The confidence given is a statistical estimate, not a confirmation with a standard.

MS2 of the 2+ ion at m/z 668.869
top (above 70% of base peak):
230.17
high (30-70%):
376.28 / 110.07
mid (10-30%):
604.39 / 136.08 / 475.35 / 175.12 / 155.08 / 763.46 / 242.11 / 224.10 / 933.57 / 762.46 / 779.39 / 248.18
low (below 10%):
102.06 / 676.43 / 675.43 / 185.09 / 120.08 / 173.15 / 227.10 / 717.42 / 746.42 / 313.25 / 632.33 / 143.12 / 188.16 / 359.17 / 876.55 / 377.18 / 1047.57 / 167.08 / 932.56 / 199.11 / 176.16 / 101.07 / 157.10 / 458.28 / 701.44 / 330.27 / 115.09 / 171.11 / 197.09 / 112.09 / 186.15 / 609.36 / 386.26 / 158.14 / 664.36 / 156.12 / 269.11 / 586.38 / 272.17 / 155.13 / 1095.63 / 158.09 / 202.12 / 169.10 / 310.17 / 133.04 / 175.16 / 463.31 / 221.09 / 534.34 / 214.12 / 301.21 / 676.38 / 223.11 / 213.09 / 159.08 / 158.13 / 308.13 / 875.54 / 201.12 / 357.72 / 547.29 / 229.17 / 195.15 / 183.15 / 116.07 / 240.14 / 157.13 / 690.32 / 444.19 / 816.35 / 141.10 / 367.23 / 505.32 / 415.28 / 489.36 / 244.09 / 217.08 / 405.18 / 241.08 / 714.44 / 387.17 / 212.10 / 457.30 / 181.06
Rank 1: GPSYGLSAEVK[+229.1629]
Posterior probability: 99%
Other candidates: n/a
Modified residues: a TMT 6/10/11-plex tag on K11 | Chemical formula: C57[13C]4H98N13[15N]O19 | Monoisotopic mass: 1335.7237 Da | Share of listed intensity explained: 48% | Bonds covered: 9 of 10 | Measured neutral mass: 1335.723 Da | Stretches of unproven order: G1-P2
Fragment assignments: 102.06 imm(E), 136.08 imm(Y), 155.08 b2, 214.12 a3, 224.10 b3-H2O, 230.17 cleaved tag, 242.11 b3, 308.13 internal SYG, 376.28 y1, 377.18 a4, 387.17 b4-H2O, 405.18 b4, 444.19 b5-H2O, 475.35 y2, 586.38 y3-H2O, 604.39 y3, 675.43 y4, 762.46 y5, 875.54 y6, 932.56 y7, 1095.63 y8

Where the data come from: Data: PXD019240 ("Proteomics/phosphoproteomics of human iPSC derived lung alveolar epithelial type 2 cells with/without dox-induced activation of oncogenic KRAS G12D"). The sample was sourced from Homo sapiens. Sample details: strain: iPSC line with NKX2-1 GFP and SFTPC tdTomato reporters; material: iPSC-derived alveolar epithelial type 2 cells; genotype: doxycycline-inducible KRAS G12D in AAVS1; extract: whole proteome; tmt mix: doxycycline vs vehicle. Cleaved with trypsin. Note that the instrument was Q Exactive HF-X. Multiply charged fragments may be listed at their singly charged m/z, since the data were charge-deconvoluted.